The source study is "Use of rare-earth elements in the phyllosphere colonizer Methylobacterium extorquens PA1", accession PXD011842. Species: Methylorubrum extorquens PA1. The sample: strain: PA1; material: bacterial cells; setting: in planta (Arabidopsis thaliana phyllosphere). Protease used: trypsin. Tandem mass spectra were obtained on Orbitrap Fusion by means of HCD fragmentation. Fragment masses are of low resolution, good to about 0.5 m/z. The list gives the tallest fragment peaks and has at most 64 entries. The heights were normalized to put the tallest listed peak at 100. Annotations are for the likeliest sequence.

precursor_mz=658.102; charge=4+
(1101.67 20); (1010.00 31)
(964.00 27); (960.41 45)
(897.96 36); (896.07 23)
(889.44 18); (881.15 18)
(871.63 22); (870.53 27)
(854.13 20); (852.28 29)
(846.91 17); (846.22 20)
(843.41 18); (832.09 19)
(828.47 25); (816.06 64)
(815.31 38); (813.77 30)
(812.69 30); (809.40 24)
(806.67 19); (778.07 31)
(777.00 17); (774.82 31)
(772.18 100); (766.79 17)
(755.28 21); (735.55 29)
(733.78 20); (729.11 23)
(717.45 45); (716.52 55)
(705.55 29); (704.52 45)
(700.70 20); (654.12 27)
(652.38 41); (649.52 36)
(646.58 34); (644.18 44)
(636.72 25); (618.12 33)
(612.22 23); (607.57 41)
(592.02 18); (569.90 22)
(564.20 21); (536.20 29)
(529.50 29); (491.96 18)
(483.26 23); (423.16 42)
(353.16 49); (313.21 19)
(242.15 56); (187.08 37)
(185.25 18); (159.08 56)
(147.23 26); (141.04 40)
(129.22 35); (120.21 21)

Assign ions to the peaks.
159.08: a2; 716.52: y13++; 960.41: y17++; 704.52: y6; 423.16: y3; 607.57: y5; 815.31: y22+++; 187.08: b2; 129.22: y1-H2O; 1010.00: y18++; 812.69: b15++; 147.23: y1; 612.22: b6; 120.21: immonium F; 854.13: b16-H2O++; 1101.67: y20++

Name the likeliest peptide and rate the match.
GELQALVEKDDLRGVTSNPAIFEK (99%)

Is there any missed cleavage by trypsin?
2 altogether: after K9 and R13.